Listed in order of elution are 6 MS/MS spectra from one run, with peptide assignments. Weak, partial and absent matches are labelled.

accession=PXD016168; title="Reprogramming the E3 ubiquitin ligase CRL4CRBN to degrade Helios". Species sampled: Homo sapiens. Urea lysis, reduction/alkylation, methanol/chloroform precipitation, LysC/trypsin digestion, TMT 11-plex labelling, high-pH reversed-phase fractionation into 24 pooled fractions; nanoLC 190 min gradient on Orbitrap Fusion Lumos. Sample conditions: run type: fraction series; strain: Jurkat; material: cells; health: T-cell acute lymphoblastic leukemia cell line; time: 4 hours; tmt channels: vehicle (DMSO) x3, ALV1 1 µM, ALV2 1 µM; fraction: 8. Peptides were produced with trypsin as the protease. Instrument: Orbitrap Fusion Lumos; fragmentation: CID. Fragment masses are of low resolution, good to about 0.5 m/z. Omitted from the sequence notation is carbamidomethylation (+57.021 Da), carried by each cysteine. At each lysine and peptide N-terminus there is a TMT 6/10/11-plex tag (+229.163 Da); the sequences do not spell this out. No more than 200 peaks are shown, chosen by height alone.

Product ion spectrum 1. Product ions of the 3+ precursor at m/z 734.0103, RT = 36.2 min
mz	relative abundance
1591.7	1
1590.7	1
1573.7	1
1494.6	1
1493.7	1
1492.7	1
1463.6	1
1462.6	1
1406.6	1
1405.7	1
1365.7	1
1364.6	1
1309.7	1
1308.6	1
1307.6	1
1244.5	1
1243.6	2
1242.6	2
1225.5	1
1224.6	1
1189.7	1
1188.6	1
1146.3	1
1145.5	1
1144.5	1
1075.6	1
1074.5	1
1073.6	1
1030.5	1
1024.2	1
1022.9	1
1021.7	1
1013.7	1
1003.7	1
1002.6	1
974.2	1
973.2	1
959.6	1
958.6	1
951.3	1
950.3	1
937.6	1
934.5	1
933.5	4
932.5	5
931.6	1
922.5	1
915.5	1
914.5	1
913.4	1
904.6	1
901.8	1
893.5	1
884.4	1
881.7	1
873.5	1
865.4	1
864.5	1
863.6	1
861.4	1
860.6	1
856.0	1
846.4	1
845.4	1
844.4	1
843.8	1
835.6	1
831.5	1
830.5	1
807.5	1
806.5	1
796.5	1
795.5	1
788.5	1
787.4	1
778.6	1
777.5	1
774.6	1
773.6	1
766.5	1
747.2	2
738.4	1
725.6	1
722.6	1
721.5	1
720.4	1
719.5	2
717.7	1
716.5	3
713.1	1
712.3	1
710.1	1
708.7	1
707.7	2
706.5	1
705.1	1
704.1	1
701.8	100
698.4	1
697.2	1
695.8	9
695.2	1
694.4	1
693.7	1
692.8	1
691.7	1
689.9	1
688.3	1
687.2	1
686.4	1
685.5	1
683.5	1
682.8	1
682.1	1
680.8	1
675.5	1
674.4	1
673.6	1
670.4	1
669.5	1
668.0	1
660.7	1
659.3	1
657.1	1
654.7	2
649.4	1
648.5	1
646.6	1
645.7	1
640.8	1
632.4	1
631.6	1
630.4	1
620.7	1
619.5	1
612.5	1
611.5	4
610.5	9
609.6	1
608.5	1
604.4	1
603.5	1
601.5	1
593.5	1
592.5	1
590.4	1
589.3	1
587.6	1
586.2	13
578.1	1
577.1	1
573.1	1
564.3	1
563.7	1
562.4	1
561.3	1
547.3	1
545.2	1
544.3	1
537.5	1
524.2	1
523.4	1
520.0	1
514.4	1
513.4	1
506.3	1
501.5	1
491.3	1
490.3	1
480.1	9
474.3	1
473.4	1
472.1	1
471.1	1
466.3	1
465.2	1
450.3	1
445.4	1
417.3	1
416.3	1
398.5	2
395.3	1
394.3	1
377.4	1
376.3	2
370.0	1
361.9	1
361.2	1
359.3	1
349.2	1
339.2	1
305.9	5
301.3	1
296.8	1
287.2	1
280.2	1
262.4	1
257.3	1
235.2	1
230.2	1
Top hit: ADMTASGS(+79.97)PDYGQPHK [likely]; else ADMTAS(+79.97)GSPDYGQPHK [unlikely]
The doubt is over which residue is modified.
Fragment assignments under the best match: 305.9: y3++, 376.3: y1+, 377.4: y1+ M+1, 480.1: y6++, 586.2: y8++, 610.5: y3+, 611.5: y3+ M+1, 701.8: prec-H3PO4+++, 719.5: b5+, 720.4: b5+ M+1, 932.5: b8-H3PO4+

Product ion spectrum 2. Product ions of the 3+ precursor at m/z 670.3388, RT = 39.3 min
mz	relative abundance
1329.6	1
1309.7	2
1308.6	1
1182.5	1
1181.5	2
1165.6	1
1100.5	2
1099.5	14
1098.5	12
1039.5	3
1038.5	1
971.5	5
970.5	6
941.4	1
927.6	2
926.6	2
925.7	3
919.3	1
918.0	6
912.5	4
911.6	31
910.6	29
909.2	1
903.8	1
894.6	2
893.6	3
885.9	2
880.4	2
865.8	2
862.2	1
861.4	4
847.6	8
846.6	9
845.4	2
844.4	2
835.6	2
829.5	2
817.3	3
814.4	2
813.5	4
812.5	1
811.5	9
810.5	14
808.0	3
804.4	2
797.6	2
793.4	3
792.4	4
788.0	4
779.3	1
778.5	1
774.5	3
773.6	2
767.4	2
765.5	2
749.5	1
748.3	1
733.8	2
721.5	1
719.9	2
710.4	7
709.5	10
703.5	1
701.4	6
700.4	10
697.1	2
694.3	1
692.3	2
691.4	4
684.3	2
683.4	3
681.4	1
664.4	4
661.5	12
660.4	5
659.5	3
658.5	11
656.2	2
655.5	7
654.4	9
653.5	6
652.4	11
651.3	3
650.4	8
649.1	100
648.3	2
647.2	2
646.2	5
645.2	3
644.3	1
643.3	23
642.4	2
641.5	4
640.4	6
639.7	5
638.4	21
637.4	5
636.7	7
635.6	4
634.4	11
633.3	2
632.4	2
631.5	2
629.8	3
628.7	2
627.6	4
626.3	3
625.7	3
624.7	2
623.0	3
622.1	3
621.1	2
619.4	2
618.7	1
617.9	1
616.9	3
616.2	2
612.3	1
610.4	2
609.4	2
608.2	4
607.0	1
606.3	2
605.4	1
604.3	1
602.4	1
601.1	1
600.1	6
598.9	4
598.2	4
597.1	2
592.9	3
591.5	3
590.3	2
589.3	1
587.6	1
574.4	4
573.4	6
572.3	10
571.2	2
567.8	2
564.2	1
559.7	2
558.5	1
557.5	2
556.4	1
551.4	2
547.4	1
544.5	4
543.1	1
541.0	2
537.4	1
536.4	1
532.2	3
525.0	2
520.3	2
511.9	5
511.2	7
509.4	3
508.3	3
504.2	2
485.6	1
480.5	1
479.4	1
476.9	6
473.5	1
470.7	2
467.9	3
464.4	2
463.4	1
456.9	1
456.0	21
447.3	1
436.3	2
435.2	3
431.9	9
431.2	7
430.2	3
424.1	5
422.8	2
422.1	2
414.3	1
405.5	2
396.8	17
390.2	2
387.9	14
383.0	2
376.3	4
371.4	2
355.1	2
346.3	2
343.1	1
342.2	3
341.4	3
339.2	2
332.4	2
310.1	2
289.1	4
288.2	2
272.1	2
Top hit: SFSGTTCQPIQHM(+15.99)LR with an M+1 precursor [probable]; else SFSGTTCQ(+0.98)PIQHM(+15.99)LR [unlikely]
The 1 Da shift has two readings: isotope or deamidation.
PTMs: oxidation on M13
Formula: C82[13C]4H139N24[15N]O26S2
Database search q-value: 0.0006
Fragment assignments under the best match: 435.2: y3+, 456.0: y7++, 551.4: b3+, 572.3: y4+, 683.4: y5-NH3+, 684.3: y5-NH3+ M+1, 691.4: b5-H2O+, 692.3: b5-H2O+ M+1, 700.4: y5+, 701.4: y5+ M+1, 709.5: b5+, 810.5: b6+, 811.5: b6+ M+1, 813.5: y6+, 814.4: y6+ M+1, 846.6: y14++, 910.6: y7+, 970.5: b7+, 1098.5: b8+

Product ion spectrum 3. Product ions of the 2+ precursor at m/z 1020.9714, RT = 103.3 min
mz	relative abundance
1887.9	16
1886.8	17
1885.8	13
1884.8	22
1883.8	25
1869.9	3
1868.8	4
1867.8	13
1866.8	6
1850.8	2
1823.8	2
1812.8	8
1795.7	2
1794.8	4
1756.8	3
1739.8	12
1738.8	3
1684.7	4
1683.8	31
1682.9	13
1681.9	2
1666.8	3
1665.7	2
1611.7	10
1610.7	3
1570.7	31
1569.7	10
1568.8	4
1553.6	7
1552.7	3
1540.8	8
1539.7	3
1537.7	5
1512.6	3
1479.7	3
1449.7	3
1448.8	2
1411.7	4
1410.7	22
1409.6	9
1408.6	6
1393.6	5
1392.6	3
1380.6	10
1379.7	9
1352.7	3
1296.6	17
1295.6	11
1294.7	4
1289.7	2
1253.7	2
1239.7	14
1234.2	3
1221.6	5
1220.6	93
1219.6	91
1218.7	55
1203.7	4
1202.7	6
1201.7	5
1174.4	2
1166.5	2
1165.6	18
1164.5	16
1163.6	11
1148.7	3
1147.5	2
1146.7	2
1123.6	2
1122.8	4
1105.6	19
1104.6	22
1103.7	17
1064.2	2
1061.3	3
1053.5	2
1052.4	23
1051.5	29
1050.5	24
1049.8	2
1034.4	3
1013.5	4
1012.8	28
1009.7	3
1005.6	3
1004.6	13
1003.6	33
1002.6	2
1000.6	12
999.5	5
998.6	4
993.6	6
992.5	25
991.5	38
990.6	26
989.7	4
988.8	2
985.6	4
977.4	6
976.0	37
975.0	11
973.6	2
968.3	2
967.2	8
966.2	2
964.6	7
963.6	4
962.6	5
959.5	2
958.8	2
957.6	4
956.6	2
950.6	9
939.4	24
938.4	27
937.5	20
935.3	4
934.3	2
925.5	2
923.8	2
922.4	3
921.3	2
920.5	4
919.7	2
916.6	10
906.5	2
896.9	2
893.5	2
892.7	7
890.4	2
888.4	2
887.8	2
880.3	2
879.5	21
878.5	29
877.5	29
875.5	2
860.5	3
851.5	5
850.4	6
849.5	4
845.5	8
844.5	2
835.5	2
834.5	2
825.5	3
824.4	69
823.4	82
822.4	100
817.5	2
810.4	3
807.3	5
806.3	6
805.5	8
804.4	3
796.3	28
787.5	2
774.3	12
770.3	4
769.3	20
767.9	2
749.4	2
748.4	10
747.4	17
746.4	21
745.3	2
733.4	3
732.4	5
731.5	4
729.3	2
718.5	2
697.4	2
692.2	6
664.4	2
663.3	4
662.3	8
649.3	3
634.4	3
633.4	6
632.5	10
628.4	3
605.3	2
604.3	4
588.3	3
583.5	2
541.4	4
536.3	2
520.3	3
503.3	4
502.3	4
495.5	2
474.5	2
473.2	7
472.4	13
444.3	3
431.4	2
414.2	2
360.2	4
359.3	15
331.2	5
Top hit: ELCN(+0.98)MILDCCAQQR [unlikely]; else ELCNMILDCCAQ(+0.98)QR [unlikely]; else ELCNMILDCCAQQ(+0.98)R [unlikely]
Fragment assignments under the best match: 331.2: a1+, 359.3: b1+, 360.2: b1+ M+1, 414.2: y3-NH3+, 431.4: y3+, 444.3: a2+, 472.4: b2+, 502.3: y4+, 604.3: a3+, 632.5: b3+, 662.3: y5+, 663.3: y5+ M+1, 729.3: b4-H2O+, 747.4: b4+, 748.4: b4+ M+1, 804.4: y6-H2O+, 822.4: y6+, 850.4: a5+, 860.5: b5-H2O+, 878.5: b5+, 937.5: y7+, 991.5: b6+, 992.5: b6+ M+1, 1050.5: y8+, 1104.6: b7+, 1105.6: b7+ M+1, 1163.6: y9+, 1201.7: b8-H2O+, 1202.7: b8-NH3+, 1203.7: b8-NH3+ M+1, 1219.6: b8+, 1294.7: y10+, 1379.7: b9+, 1392.6: y11-NH3+, 1409.6: y11+, 1539.7: b10+, 1569.7: y12+, 1610.7: b11+, 1665.7: y13-NH3+, 1682.9: y13+, 1738.8: b12+, 1866.8: b13+

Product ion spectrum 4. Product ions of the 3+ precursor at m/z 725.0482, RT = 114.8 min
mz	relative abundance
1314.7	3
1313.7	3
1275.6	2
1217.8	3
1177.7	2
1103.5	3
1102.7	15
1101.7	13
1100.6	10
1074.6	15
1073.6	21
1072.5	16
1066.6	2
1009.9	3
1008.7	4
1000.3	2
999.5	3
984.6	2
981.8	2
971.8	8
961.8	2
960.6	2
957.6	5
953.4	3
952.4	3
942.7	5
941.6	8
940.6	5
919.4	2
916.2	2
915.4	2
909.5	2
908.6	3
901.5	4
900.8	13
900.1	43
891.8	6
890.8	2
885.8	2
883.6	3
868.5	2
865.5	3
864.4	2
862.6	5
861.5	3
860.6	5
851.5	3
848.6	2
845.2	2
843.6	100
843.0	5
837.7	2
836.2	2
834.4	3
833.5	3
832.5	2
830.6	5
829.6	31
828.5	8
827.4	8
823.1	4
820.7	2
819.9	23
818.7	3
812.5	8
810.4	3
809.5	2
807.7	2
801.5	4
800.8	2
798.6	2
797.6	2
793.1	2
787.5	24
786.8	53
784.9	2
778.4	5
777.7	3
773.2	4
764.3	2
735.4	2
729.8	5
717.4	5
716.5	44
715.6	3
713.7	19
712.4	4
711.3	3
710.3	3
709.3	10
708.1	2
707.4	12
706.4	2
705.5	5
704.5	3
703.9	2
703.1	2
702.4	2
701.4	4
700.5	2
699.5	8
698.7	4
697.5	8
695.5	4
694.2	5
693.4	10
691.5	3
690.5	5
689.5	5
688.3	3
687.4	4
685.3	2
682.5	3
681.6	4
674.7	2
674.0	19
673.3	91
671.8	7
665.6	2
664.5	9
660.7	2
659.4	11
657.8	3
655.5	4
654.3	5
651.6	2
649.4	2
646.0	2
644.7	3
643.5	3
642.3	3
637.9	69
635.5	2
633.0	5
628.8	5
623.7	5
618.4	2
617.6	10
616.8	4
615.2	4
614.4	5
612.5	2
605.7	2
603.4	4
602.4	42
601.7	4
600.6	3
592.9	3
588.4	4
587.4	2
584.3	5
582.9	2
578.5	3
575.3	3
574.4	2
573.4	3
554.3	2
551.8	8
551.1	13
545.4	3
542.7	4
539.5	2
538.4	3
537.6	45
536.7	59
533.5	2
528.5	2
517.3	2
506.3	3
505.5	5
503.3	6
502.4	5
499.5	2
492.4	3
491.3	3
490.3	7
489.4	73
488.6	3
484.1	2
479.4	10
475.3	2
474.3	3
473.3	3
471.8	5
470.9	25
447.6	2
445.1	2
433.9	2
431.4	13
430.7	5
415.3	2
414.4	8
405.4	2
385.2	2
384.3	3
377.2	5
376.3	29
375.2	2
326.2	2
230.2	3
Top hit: GQSPLDLCPDPNLCK with an M+1 precursor [confident]
PTMs: only the fixed ones
Formula: C87[13C]8H156N22[15N]2O29S2
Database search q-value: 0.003
Fragment assignments: 376.3: y1+, 377.2: y1+ M+1, 414.4: b6++, 470.9: b7++, 536.7: y7++, 551.1: b8++, 649.4: y3+, 664.5: y9-H2O++, 673.3: y9++, 712.4: b5+, 787.5: y11++, 1072.5: y7+, 1100.6: b8+

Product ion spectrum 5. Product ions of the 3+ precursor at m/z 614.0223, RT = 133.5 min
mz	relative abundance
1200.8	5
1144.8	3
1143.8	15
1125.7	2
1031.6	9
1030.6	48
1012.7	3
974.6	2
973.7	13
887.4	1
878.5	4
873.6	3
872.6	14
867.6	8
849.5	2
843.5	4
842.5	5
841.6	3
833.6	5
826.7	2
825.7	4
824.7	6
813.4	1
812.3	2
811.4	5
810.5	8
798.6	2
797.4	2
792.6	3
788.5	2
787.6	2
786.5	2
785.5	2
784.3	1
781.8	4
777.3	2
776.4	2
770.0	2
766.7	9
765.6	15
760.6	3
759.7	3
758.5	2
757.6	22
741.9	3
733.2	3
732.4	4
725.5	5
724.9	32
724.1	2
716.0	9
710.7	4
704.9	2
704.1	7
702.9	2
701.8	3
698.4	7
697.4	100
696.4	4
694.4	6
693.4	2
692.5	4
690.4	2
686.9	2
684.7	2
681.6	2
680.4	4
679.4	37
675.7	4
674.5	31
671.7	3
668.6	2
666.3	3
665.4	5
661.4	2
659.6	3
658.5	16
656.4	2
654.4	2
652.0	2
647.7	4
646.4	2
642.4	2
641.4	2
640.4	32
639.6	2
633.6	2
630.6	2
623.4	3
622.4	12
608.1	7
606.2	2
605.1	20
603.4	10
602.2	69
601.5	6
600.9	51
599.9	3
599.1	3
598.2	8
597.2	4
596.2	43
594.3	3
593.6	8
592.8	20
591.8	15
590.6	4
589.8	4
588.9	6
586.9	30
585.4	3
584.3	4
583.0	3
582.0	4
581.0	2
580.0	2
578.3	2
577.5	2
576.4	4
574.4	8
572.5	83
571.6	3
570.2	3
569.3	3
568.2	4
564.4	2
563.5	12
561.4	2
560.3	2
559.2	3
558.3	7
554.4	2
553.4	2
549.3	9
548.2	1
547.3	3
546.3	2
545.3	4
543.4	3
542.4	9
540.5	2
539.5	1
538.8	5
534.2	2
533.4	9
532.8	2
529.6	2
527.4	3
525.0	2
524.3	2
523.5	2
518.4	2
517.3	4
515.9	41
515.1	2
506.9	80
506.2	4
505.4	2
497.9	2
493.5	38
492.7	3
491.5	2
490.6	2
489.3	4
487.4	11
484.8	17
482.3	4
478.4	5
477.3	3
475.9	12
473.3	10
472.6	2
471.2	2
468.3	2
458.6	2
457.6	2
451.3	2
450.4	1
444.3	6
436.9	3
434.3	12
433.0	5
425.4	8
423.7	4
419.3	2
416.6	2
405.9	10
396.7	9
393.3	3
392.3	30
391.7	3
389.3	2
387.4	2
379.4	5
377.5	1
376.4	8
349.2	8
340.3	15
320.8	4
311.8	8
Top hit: TLTIVDTGIGM(+31.99)TK [possible]; else TLTLVDTGIGM(+31.99)TK [possible]
Mass alone cannot separate the I and L versions.
Fragment assignments under the best match: 376.4: y1+, 377.5: y1+ M+1, 405.9: y5++, 425.4: y6-H2O++, 434.3: y6++, 444.3: b2+, 475.9: y7-H2O++, 477.3: y2+, 484.8: y7++, 487.4: b7++, 506.9: b8-H2O++, 515.9: b8++, 533.4: y8-H2O++, 542.4: y8++, 545.3: b3+, 546.3: b3+ M+1, 563.5: b9-H2O++, 572.5: b9++, 591.8: y9++ or b10-H2O++, 600.9: b10++, 622.4: y3-H2O+, 640.4: y3+, 641.4: y3+ M+1, 658.5: b4+, 659.6: b4+ M+1, 679.4: y4-H2O+, 697.4: y4+, 698.4: y4+ M+1, 757.6: b5+, 758.5: b5+ M+1, 810.5: y5+, 811.4: y5+ M+1, 867.6: y6+, 872.6: b6+, 873.6: b6+ M+1, 973.7: b7+, 974.6: b7+ M+1, 1030.6: b8+, 1031.6: b8+ M+1, 1143.8: b9+, 1144.8: b9+ M+1, 1200.8: b10+

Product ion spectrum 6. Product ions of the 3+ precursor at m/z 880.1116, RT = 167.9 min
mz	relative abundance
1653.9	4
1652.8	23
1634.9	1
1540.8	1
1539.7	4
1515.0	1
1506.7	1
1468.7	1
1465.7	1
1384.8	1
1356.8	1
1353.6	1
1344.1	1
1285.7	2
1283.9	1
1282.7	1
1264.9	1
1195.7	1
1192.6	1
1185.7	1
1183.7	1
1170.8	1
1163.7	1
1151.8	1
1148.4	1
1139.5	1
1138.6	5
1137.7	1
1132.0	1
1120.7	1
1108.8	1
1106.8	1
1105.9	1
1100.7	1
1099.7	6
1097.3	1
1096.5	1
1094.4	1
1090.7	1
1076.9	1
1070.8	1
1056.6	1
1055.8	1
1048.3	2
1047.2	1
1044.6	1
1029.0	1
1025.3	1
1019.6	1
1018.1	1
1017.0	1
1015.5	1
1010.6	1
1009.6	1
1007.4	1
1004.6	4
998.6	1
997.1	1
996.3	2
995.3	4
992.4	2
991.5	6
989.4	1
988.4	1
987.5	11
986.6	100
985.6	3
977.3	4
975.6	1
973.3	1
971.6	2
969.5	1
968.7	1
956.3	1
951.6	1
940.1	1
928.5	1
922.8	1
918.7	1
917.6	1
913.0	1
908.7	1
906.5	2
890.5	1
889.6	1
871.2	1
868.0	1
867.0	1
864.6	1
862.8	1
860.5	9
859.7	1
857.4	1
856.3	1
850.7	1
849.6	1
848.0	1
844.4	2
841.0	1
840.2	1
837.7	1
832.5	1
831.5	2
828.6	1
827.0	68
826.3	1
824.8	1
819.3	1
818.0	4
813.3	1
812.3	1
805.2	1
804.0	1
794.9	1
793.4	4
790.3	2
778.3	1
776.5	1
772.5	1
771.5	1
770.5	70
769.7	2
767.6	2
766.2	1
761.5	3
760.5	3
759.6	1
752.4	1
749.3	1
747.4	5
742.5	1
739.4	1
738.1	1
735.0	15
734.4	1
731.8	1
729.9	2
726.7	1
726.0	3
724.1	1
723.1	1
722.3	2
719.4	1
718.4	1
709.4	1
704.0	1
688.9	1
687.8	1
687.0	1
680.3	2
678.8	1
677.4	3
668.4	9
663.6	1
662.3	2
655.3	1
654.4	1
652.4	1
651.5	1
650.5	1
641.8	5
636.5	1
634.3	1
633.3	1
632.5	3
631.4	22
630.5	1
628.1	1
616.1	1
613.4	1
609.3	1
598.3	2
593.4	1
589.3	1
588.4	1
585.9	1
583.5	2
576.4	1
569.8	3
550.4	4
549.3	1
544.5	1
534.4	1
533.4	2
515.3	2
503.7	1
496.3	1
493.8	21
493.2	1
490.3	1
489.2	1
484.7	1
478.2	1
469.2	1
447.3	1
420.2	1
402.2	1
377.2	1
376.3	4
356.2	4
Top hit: N(+0.98)GMTLLMM(+15.99)GSADALPEEPSAK [probable]; else N(+0.98)GMTLLM(+15.99)MGSADALPEEPSAK [unlikely]
The doubt is over which residue is modified.
PTMs: deamidation on N1 and oxidation on M8
Formula: C106[13C]8H190N24[15N]2O38S3
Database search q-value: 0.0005
Fragment assignments under the best match: 376.3: y1+, 377.2: y1+ M+1, 493.8: y7++, 515.3: b3-H2O+, 550.4: y8++, 569.8: b8++, 631.4: y4+, 632.5: y4+ M+1, 641.8: b10++, 668.4: b11-H2O++, 677.4: b11++, 726.0: b12-H2O++, 735.0: b12++, 747.4: b5+, 760.5: y5+, 770.5: b13++, 818.0: b14-H2O++, 827.0: b14++, 860.5: b6+, 986.6: y7+, 987.5: y7+ M+1, 991.5: b7+, 992.4: b7+ M+1, 1004.6: b17++, 1099.7: y8+, 1100.7: y8+ M+1, 1138.6: b8+, 1139.5: b8+ M+1, 1285.7: y10+, 1539.7: b13+, 1540.8: b13+ M+1, 1652.8: b14+, 1653.9: b14+ M+1